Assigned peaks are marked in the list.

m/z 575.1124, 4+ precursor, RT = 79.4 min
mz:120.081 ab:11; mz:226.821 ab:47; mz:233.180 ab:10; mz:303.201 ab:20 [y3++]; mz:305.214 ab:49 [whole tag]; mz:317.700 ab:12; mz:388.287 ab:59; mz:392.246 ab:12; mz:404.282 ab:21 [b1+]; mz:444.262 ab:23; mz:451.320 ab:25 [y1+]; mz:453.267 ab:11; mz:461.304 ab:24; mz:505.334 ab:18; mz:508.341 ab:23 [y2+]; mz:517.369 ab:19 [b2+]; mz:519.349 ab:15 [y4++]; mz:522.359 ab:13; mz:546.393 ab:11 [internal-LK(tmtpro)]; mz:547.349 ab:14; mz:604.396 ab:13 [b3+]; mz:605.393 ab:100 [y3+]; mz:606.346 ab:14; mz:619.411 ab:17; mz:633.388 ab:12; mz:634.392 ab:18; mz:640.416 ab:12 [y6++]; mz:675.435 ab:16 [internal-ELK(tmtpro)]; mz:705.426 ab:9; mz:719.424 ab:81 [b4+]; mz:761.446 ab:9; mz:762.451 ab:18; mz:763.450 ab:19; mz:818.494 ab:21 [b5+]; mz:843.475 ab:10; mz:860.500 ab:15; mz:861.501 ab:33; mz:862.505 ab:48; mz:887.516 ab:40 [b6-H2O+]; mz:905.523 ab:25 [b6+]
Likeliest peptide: (tmtpro)-VLSDVSLELK(tmtpro)PGK(tmtpro)
Confidence: 99%
Modified residues: a TMTpro tag on the N-terminus, a TMTpro tag on K10 and a TMTpro tag on K13 | Calculated mass: 2296.4188 Da | Precursor mass error: +0.7 ppm | Share of listed intensity explained: 51% | Bonds covered: 11 of 12 | Precursor neutral mass: 2296.420 Da | Residues whose order the peaks leave open: E8-L9
Further peaks fit a co-eluting peptide: (tmtpro)-SIQQVPFITLNR, charge 3, m/z 574.01; its peaks: b2+ = 505.334 | b3+ = 633.388 | b4+ = 761.446 | y6+ = 763.450 | y7+ = 860.500

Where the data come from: For digestion, trypsin was used. Which instrument? Orbitrap Fusion Lumos.